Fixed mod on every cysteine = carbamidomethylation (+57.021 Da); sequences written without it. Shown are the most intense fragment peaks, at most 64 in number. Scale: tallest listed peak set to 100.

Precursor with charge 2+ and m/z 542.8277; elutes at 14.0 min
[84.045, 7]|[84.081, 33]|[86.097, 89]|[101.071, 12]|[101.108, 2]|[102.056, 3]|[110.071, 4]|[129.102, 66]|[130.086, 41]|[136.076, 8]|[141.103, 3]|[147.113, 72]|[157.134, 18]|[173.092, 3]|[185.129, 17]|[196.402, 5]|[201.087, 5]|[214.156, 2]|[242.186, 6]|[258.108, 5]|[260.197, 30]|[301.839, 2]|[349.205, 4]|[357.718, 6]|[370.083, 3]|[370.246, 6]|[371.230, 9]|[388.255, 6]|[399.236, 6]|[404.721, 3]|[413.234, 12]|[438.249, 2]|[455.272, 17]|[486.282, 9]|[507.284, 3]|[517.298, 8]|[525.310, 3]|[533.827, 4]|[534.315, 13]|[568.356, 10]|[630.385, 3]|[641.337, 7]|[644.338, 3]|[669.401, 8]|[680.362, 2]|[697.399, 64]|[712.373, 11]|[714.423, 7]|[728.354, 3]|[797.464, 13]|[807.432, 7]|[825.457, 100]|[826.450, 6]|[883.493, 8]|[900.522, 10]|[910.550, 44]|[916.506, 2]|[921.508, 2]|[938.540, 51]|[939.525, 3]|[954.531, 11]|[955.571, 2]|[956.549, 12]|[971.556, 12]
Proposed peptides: {"LANRIEQLK": "99%"}
Mods: none
Calculated monoisotopic mass: 1083.6400 Da
Precursor error: +0.7 ppm
Bond coverage: 7 of 8
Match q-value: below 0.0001
Source protein: calcium/calmodulin-dependent protein kinase (SMACR_04619, A0A8S9A796)
Protein's organism: Sordaria macrospora
Precursor neutral mass: 1083.641 Da
Stretches of unproven order: N3-R4
Peaks accounted for:
* 147.113 = y1+
* 260.197 = y2+
* 388.255 = y3+
* 517.298 = y4+
* 630.385 = y5+
* 900.522 = y7+
* 971.556 = y8+
* 486.282 = y8++
* 185.129 = b2+
* 455.272 = b4+
* 568.356 = b5+
* 697.399 = b6+
* 349.205 = b6++
* 825.457 = b7+
* 413.234 = b7++
* 938.540 = b8+
* 129.102 = y1-H2O+
* 130.086 = y1-NH3+
* 242.186 = y2-H2O+
* 370.246 = y3-H2O+
* 371.230 = y3-NH3+
* 883.493 = y7-NH3+
* 954.531 = y8-NH3+
* 438.249 = b4-NH3+
* 404.721 = b7-NH3++
* 921.508 = b8-NH3+
* 157.134 = a2+
* 669.401 = a6+
* 797.464 = a7+
* 910.550 = a8+
* 533.827 = precursor-H2O++
* 534.315 = precursor-NH3++
* 258.108 = int(EQ)
* 399.236 = int(RIE)
* 84.045 = E-H2O immonium
* 84.081 = K-NH3 immonium
* 86.097 = L/I immonium
* 101.071 = Q immonium
* 101.108 = K immonium
* 102.056 = E immonium

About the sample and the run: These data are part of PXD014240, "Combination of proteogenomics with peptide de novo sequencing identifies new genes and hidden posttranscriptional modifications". The sample was obtained from Sordaria macrospora. Cleavage enzyme: trypsin.